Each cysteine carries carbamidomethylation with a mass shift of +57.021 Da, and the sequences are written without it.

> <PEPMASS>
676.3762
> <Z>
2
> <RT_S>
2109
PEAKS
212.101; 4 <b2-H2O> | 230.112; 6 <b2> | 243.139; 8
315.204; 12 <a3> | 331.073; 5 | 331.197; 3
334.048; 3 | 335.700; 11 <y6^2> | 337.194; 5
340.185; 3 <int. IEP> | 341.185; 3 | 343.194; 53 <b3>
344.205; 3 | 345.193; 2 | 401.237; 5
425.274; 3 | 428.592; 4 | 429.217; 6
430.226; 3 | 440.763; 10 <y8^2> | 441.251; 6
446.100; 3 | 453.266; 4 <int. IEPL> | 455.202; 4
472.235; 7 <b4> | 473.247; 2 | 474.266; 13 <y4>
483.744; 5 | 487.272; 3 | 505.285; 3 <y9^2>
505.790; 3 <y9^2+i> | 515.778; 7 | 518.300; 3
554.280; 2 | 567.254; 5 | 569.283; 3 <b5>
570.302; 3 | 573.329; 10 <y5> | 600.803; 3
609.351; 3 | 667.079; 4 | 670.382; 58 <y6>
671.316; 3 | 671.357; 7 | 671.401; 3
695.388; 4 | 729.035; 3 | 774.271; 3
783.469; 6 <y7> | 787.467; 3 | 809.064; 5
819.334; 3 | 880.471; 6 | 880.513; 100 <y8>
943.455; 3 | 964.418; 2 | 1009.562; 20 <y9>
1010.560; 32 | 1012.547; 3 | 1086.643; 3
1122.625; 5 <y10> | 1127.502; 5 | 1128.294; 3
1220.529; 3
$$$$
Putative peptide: (carb)-SVIEPLPVTPTR
Est. probability: 85%
Close rivals: other (15%)
PTMs: carbamylation on the N-terminus; Calculated mass: 1350.7507 Da; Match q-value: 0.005; Protein: Serine/threonine-protein kinase PAK 1 (Pak1, P35465); Protein positions: 203-214; Observed mass: 1350.738 Da; Residues whose order the peaks leave open: S1-V2, T9-R12

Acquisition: The analysed material came from Rattus norvegicus. The sample: material: primary oligodendrocyte culture cells; treatment: anti-PAK1 immunoprecipitation; time: 4 days in vitro; extract: PAK1 immunoprecipitate, in-gel trypsin digest. Proteolysis: trypsin. Mass spectrometer used: timsTOF Pro.